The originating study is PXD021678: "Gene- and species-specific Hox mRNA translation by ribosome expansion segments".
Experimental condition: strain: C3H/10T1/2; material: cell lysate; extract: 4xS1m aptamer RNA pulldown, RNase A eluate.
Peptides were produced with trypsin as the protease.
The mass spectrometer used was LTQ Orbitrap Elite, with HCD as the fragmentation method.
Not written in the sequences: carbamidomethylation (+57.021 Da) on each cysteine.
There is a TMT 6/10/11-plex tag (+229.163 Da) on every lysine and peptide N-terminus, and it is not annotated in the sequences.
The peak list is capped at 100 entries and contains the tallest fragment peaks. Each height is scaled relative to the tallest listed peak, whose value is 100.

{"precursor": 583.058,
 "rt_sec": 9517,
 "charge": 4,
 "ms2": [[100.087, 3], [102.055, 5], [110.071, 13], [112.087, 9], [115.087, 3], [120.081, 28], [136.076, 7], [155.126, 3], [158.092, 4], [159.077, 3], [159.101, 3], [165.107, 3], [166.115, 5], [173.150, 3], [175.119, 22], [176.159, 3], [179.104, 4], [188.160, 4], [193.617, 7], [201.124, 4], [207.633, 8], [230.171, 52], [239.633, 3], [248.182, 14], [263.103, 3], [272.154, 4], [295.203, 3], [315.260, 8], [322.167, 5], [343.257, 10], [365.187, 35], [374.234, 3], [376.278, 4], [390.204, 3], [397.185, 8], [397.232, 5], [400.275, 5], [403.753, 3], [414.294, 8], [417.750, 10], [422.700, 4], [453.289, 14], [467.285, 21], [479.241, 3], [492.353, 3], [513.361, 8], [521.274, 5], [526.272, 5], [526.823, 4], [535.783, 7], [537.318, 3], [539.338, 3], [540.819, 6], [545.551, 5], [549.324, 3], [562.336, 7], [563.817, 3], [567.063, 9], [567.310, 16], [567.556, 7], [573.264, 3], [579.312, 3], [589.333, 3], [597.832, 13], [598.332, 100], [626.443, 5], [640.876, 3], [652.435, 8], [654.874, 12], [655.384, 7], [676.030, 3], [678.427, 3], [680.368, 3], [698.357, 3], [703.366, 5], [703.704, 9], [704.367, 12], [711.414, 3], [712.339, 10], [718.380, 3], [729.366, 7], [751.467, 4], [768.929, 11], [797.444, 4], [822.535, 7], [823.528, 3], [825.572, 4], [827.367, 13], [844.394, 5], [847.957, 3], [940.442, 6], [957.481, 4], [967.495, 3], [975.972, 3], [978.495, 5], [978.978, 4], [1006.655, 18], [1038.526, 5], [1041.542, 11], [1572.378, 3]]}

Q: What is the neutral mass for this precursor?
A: Using (m/z − 1.00728) × 4, the mass is 2328.203 Da.

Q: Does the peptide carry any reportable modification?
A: Yes, this peptide carries oxidation on M13.

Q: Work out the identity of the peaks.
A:
175.119 → y1
166.115 → y2^2+
239.633 → y3^2+
397.185 → y6^2+
390.204 → b1
374.234 → b2^2+
417.750 → b3^2+
467.285 → b4^2+
540.819 → b5^2+
598.332 → b6^2+
654.874 → b7^2+
711.414 → b8^2+
768.929 → b9^2+
797.444 → b10^2+
158.092 → y1-NH3
207.633 → y3-CH4SO^2+
729.366 → y6-CH4SO
365.187 → y6-CH4SO^2+
844.394 → y7-CH4SO
957.481 → y8-CH4SO
589.333 → b6-H2O^2+
102.055 → immonium E
112.087 → immonium R-NH3
120.081 → immonium F
230.171 → cleaved tag

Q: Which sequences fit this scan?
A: CKSVFDILDGEEM[Oxidation]RR 0.99

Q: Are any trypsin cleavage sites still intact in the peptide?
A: Cleavage was missed after K2 and R14, for a total of 2.

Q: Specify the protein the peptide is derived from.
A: Cap-specific mRNA (nucleoside-2'-O-)-methyltransferase 1 (Cmtr1, Q9DBC3), residues 201 to 215 (not unique: other genes encoding it, 2).

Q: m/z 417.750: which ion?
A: The m/z 417.750 peak is b3^2+, meaning the first 3 residues (CKS), charge 2+.